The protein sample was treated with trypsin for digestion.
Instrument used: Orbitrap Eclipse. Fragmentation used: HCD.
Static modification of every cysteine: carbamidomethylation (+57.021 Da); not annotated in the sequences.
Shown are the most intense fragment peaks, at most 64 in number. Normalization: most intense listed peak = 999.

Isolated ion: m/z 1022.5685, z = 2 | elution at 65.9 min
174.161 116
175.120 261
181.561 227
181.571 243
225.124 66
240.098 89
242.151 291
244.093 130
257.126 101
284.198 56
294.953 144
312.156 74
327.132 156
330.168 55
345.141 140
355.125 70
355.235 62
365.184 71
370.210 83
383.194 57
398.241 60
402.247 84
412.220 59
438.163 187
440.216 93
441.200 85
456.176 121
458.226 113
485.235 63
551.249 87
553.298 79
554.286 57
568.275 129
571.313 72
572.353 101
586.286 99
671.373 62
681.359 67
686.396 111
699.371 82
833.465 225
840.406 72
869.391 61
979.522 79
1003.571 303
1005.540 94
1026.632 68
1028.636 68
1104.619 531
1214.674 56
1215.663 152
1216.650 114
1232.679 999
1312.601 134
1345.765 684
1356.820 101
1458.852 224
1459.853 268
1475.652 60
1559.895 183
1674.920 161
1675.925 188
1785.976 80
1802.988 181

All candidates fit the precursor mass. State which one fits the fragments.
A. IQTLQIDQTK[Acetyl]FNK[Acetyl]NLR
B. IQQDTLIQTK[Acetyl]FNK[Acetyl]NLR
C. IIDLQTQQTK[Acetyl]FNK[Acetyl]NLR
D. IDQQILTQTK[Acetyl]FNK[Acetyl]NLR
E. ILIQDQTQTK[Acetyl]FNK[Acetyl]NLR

B, IQQDTLIQTK[Acetyl]FNK[Acetyl]NLR.

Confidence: fairly confident
Explained peaks:
175.12: y1
225.12: b2-NH3
242.15: b2
244.09: int QD
257.13: int QQ
312.16: int DTL-H2O
327.13: int QDT-H2O
330.17: int DTL
345.14: int QDT
355.24: int LIQ
370.21: b3
398.24: int K[Acetyl]NL
402.25: y3
458.23: int QDTL
485.24: b4
568.28: b5-H2O
572.35: y4
586.29: b5
671.37: a6
681.36: b6-H2O
686.40: y5
699.37: b6
833.47: y6
1003.57: y7
1104.62: y8
1214.67: y9-H2O
1215.66: y9-NH3
1232.68: y9
1345.77: y10
1458.85: y11
1459.85: y11 13C
1559.90: y12
1674.92: y13
1675.93: y13 13C
1802.99: y14